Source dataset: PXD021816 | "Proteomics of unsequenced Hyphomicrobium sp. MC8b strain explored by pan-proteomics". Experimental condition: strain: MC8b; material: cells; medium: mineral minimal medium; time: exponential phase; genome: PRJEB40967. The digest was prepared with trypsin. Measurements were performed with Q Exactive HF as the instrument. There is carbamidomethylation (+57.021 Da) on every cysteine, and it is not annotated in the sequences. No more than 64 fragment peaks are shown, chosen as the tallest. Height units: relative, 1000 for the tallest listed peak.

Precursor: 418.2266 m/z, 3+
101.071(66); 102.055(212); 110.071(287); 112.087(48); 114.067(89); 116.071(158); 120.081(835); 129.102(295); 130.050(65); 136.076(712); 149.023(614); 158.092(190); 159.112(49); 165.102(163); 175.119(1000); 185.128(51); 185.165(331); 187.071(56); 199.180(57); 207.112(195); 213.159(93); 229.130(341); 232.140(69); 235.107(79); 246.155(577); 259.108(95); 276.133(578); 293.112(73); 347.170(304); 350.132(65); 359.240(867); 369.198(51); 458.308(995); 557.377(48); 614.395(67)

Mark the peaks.
175.119,y1 +R
246.155,y2 +A
359.240,y3 +I
458.308,y4 +V
557.377,y5 +V
614.395,y6 +G
276.133,b2 +FQ
347.170,b3 +A
158.092,y1-17
229.130,y2-17
259.108,b2-17
185.128,int(IA)
185.165,int(VI-28)
187.071,int(EG)
207.112,int(AY-28)
213.159,int(VI)
235.107,int(AY)
293.112,int(YE)
350.132,int(YEG)
101.071,imm Q
102.055,imm E
112.087,imm R-17
120.081,imm F
136.076,imm Y

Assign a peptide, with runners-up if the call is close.
#1 FQAYEGVVIAR [99%]

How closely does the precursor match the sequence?
Referenced to the computed m/z of 418.2277, the error is -2.6 ppm.

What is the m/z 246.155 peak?
mz=246.155; ion=y2; description=the last 2 residues (AR), charge 1+

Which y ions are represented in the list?
y1, y2, y3, y4, y5 and y6.